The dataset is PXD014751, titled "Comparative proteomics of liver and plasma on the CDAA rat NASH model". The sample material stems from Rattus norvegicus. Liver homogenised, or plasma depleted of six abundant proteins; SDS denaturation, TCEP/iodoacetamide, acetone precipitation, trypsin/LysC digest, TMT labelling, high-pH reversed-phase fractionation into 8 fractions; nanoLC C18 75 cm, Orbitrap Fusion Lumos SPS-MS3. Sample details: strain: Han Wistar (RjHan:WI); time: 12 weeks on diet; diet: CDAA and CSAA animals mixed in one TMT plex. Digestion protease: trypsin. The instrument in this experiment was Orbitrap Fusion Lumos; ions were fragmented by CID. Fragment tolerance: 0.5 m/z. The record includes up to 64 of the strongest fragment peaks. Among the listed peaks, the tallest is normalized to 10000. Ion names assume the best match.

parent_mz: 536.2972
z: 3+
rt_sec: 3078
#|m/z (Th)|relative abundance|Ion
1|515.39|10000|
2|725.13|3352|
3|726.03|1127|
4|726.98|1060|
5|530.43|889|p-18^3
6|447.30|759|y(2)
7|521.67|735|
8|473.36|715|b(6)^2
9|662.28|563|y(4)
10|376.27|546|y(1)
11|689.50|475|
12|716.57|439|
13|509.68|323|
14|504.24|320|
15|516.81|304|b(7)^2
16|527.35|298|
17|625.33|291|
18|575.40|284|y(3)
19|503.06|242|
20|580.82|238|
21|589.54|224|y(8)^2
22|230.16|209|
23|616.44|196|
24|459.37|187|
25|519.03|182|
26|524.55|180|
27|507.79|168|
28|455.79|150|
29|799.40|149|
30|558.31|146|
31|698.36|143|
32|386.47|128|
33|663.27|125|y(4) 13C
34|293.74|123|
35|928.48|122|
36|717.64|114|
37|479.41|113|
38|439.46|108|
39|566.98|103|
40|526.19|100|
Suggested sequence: (+229.16)-AERETESQAK(+229.16) [very strong, 99%]
Calculated monoisotopic mass: 1605.8728 Da | Precursor mass error: -1.9 ppm | Backbone bonds with an ion: 5 of 9 | Source protein: Elongation factor-like GTPase 1 (Efl1, A6JCK4) | Species: Rattus norvegicus | Precursor neutral mass: 1605.870 Da